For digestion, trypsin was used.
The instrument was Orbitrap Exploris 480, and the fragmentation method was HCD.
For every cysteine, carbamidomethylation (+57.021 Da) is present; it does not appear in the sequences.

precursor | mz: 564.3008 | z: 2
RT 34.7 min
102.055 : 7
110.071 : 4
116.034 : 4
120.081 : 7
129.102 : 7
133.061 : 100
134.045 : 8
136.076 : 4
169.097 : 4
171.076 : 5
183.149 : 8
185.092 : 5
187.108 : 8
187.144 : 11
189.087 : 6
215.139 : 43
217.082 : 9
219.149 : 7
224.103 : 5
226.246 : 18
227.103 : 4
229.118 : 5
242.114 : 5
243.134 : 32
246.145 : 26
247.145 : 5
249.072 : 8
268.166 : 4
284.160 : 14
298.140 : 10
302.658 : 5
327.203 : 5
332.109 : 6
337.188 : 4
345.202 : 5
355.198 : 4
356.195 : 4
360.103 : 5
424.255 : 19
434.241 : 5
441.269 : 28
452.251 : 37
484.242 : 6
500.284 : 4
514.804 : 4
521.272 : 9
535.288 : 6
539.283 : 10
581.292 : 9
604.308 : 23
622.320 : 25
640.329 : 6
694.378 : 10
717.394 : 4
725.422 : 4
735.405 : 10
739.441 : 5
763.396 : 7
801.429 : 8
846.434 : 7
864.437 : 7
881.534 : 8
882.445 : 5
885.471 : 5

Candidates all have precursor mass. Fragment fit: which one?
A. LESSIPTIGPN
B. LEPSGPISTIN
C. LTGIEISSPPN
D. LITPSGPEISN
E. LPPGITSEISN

B = LEPSGPISTIN. How many b and y ions does each candidate match? 3 for A, 7 for B, 3 for C, 1 for D and 2 for E.

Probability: 99%
Fragment assignments:
mz,ion
133.061,y1
246.145,y2
885.471,y9
243.134,b2
484.242,b5
581.292,b6
694.378,b7
116.034,y1-NH3
229.118,y2-NH3
763.396,b8-H2O
864.437,b9-H2O
215.139,a2
224.103,PSG-H2O internal
242.114,PSG internal
268.166,GPI internal
355.198,SGPI internal
452.251,PSGPI internal
539.283,PSGPIS internal
102.055,imm E
247.145,y2 13C